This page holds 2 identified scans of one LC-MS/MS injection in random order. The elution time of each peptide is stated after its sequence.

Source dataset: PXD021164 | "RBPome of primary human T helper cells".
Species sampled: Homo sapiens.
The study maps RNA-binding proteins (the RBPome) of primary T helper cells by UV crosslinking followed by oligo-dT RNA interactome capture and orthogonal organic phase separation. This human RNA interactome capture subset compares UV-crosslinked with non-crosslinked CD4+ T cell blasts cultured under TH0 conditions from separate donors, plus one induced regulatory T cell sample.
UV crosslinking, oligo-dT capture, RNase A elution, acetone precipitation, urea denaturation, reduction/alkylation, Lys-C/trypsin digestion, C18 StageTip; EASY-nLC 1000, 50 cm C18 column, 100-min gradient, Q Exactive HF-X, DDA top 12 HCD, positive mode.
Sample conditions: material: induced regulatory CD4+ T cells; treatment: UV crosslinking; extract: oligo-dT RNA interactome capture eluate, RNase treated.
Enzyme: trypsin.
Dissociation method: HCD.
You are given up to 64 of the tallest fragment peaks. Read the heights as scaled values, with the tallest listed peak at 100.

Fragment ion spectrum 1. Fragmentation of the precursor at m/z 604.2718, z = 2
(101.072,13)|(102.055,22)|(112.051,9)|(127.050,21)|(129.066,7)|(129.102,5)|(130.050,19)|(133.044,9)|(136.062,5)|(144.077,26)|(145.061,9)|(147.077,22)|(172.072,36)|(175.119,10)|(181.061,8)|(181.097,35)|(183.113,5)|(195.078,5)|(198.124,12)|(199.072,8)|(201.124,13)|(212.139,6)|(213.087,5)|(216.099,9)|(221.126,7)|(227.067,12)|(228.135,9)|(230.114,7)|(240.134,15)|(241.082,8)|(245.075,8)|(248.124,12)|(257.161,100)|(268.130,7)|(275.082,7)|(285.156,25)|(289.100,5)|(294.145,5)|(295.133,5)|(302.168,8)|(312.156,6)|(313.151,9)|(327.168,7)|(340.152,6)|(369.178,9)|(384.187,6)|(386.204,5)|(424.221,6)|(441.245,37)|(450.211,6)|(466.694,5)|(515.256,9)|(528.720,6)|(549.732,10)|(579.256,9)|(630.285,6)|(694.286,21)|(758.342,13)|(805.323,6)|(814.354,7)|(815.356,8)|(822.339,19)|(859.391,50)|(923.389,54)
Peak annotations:
175.119: y1+ +R
450.211: y3+ +M[+15.9949]Q
579.256: y4+ +E
694.286: y5+ +D
822.339: y6+ +Q
923.389: y7+ +T
172.072: b1+ +[+57.0215]-N
285.156: b2+ +L
386.204: b3+ +T
515.256: y4-CH4SO+
630.285: y5-CH4SO+
758.342: y6-CH4SO+
805.323: y6-NH3+
859.391: y7-CH4SO+
268.130: b2-NH3+
369.178: b3-NH3+
144.077: a1+
257.161: a2+
101.072: immonium Q
102.055: immonium E
Top hit: [+57.0215]-NLTQDEM[+15.9949]QR
Match confidence: 85%
Alternative assignments: another sequence or form [15%]
RT: 31.8 min

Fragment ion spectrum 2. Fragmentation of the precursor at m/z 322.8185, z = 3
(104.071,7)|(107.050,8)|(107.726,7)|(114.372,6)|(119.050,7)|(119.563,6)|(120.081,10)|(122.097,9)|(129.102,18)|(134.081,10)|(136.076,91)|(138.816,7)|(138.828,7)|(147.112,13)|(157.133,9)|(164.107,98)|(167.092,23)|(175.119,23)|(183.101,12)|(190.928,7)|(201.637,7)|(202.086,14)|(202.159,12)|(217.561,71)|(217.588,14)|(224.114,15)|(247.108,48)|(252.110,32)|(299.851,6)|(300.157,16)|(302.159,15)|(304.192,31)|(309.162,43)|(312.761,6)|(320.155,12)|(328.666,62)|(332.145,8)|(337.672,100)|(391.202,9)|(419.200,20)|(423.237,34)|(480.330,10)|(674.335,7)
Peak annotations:
175.119: y1+ +R
423.237: y3+ +TF
309.162: y4++ +H[+57.0215]
674.335: y5+ +G
337.672: y5++
419.200: y6++ +Y
300.157: y4-H2O++
328.666: y5-H2O++
224.114: int. GH[+57.0215]-CO
252.110: int. GH[+57.0215]
120.081: immonium F
136.076: immonium Y
Top hit: EYGH[+57.0215]TFR
Match confidence: 90%
RT: 32.4 min